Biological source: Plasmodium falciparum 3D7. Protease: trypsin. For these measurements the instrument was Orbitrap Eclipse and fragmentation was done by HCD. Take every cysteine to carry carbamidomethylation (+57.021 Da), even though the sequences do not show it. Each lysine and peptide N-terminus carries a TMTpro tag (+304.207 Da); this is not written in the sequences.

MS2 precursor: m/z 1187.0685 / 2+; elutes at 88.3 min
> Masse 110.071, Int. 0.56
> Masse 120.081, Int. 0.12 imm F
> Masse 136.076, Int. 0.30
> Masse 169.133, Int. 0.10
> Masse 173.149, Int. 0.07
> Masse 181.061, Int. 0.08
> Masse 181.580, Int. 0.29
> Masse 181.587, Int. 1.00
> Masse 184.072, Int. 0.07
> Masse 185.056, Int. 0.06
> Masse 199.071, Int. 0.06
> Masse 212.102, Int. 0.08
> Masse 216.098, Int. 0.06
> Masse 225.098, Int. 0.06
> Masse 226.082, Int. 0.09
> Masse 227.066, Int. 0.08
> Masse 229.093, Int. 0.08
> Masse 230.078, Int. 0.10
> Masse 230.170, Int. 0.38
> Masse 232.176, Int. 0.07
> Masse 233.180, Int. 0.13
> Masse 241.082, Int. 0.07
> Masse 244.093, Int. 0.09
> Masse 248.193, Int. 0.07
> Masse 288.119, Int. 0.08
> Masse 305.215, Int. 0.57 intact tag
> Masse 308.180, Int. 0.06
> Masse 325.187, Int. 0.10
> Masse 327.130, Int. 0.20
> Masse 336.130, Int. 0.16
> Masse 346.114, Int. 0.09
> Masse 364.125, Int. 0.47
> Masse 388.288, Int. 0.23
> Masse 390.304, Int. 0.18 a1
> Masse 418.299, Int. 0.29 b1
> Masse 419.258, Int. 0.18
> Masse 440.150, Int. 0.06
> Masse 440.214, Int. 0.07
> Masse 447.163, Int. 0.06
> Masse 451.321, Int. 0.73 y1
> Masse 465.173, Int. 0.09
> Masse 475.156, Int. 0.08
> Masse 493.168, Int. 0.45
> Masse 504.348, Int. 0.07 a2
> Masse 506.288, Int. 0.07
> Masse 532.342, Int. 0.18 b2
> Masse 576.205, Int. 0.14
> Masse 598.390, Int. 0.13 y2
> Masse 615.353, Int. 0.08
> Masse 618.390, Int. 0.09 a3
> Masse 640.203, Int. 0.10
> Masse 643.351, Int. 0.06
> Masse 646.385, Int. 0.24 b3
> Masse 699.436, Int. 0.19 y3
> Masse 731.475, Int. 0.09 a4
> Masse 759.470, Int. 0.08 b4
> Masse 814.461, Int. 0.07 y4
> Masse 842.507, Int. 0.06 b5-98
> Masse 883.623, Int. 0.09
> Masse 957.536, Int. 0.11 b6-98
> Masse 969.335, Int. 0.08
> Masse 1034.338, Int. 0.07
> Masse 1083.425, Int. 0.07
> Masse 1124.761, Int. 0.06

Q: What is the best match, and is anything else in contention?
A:
  LNNIT[+79.9663]DNNM[+15.9949]EDTFK: 99%

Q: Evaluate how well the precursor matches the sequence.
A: theoretical_mz=1187.0681; error=+0.3 ppm.